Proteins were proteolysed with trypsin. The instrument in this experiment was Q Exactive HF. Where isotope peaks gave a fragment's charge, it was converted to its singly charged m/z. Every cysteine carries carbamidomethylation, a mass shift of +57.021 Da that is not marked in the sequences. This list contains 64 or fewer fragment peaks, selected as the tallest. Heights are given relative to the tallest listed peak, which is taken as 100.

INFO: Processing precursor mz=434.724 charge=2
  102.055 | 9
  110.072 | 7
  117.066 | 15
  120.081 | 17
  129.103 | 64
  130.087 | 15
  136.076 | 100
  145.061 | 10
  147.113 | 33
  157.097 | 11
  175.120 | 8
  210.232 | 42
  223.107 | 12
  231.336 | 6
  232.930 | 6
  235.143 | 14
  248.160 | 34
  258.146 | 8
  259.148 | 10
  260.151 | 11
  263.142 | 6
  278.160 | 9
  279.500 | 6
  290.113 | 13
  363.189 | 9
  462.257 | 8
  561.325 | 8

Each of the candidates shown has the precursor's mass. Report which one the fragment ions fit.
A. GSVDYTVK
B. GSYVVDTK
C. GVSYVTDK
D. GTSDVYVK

Candidate B.

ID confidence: near certain, 99%
Peak identities: a2 117.066, y1-H2O 129.103, y1-NH3 130.087, imm Y 136.076, b2 145.061, y1 147.113, int YV-CO 235.143, y2 248.160, int YV 263.142, b3-H2O 290.113, y3 363.189, y4 462.257, y5 561.325